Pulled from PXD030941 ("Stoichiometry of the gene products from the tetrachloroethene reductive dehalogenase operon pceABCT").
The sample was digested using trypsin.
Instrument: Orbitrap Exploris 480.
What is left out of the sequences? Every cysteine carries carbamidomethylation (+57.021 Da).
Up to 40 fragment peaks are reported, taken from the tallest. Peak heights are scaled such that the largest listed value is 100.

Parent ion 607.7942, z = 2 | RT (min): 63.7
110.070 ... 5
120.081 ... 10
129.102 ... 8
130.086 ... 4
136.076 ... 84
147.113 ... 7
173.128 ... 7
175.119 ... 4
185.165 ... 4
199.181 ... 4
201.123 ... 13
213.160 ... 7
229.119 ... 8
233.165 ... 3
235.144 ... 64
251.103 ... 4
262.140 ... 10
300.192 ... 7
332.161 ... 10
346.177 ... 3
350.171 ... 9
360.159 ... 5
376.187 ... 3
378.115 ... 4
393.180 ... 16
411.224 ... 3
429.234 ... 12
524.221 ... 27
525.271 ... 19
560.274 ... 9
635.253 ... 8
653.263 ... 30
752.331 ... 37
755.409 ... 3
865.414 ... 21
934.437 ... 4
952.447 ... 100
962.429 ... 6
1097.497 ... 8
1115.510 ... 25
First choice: VYSLVEMMDK 0.99
Mods: none | Calculated mass: 1213.5723 Da | Error: +1.3 ppm | Bond coverage: 9 of 9 | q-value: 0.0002 | Precursor neutral mass: 1213.574 Da | Residues the ladder does not order: none
Peak identities:
129.10	y1-H2O
130.09	y1-NH3
136.08	Y immonium
147.11	y1
173.13	internal-SL-CO
185.17	internal-LV-CO
201.12	internal-SL
213.16	internal-LV
229.12	internal-VE
235.14	a2
251.10	internal-YS
262.14	y2
300.19	internal-SLV
332.16	b3-H2O
350.17	b3
360.16	internal-VEM
378.12	internal-MMD
393.18	y3
429.23	internal-SLVE
524.22	y4
635.25	y5-H2O
653.26	y5
752.33	y6
865.41	y7
934.44	y8-H2O
952.45	y8
1097.50	y9-H2O
1115.51	y9